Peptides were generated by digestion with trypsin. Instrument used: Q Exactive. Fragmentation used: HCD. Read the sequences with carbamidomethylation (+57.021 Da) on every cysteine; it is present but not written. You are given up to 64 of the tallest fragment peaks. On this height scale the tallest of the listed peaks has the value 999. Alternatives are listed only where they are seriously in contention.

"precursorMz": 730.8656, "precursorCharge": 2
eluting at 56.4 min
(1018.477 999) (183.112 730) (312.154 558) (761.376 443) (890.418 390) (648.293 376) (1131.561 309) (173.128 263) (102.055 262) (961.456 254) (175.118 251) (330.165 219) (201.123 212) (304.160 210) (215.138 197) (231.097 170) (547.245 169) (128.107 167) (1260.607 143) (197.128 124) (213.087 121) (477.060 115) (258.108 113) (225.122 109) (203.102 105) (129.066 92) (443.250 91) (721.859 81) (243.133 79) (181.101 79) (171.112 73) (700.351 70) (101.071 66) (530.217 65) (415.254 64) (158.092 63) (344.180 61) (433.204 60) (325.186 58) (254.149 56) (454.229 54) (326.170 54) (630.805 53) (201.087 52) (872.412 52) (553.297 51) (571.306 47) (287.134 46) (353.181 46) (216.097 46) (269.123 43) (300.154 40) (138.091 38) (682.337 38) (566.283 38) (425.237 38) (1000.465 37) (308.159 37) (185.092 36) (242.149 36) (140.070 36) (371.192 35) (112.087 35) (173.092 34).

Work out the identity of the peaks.
y1 175.118; y2 304.160; y3 433.204; y4 547.245; y5 648.293; y6 761.376; y7 890.418; y8 961.456; y9 1018.477; y10 1131.561; y10^2 566.283; y11 1260.607; y11^2 630.805; b2 201.123; b3 330.165; b4 443.250; b6 571.306; b7 700.351; y1-NH3 158.092; y2-NH3 287.134; y4-NH3 530.217; y7-H2O 872.412; y9-H2O 1000.465; b2-H2O 183.112; b3-H2O 312.154; b4-H2O 425.237; b6-H2O 553.297; b7-H2O 682.337; a2 173.128; a4 415.254; prec-H2O^2 721.859; internal-GA-CO 101.071; internal-GA 129.066; internal-LG 171.112; internal-AE-CO 173.092; internal-LT-H2O 197.128; internal-AE 201.087; internal-TE-CO 203.102; internal-TE-H2O 213.087; internal-LT 215.138; internal-TN 216.097; internal-EL-H2O 225.122; internal-TE 231.097; internal-LGA 242.149; internal-EL 243.133; internal-GAE 258.108; internal-ELG 300.154; internal-TEL-H2O 326.170; internal-TEL 344.180; internal-ELGA 371.192; immonium E 102.055; immonium R-NH3 112.087

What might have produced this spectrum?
{"VTELGAELTNEER": "99%"}

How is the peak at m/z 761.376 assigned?
The peak at m/z 761.376 comes from y6, that is, the last 6 residues (LTNEER), charge 1+.

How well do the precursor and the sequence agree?
Using the theoretical m/z of 730.8650, one obtains an error of +0.8 ppm.

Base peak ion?
Identity of m/z 1018.477: y9 - the last 9 residues (GAELTNEER), charge 1+.